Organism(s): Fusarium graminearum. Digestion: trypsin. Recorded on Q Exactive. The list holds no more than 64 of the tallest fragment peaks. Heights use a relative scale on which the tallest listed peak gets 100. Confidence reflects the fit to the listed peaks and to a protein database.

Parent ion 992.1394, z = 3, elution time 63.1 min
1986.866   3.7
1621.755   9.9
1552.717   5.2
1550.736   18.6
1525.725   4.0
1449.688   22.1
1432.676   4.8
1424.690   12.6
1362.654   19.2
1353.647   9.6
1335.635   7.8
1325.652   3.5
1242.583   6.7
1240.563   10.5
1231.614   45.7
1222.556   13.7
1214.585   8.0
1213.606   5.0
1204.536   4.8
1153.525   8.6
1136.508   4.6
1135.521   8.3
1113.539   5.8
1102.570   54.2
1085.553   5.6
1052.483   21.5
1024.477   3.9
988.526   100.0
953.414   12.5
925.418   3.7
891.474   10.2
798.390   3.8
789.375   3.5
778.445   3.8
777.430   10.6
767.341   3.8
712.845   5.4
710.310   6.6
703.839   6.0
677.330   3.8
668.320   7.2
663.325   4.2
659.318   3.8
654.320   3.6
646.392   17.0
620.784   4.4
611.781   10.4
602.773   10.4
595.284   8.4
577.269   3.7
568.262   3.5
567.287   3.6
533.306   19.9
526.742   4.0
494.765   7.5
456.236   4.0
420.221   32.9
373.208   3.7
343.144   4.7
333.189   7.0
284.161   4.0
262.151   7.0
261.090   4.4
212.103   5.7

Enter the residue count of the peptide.
Residue count: 28.

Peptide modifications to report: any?
Yes, it is modified: deamidation on N7.

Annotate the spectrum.
212.10: internal-NP, 261.09: internal-ME, 262.15: y2, 333.19: y3, 343.14: internal-PNM, 373.21: internal-TSLA, 420.22: y4, 494.77: y9^2, 526.74: b10^2, 533.31: y5, 567.29: a6, 568.26: b11-18^2, 577.27: b11^2, 595.28: b6, 611.78: b12-18^2, 620.78: b12^2, 646.39: y6, 668.32: b13-18^2, 677.33: b13^2, 703.84: b14-18^2, 710.31: b7, 712.85: b14^2, 767.34: b8, 777.43: y7, 891.47: y8, 925.42: a9, 953.41: b9, 988.53: y9, 1052.48: b10, 1085.55: y10-17, 1102.57: y10, 1135.52: b11-18, 1136.51: b11-17, 1153.53: b11, 1213.61: y11-18, 1214.59: y11-17, 1222.56: b12-18, 1231.61: y11, 1240.56: b12, 1325.65: a13, 1335.64: b13-18, 1353.65: b13, 1362.65: y12, 1424.69: b14, 1449.69: y13, 1525.73: b15, 1550.74: y14

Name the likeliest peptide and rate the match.
- GTLEGHN(+0.98)GWVTSLATSMENPNMLLSASR (confident, 98%)

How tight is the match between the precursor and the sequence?
+0.1 ppm, based on a calculated m/z of 992.1393.

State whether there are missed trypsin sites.
No missed sites.

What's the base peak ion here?
The peak at m/z 988.526 comes from y9, that is, the last 9 residues (PNMLLSASR), charge 1+.

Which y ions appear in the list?
y2, y3, y4, y5, y6, y7, y8, y9, y10, y11, y12, y13 and y14.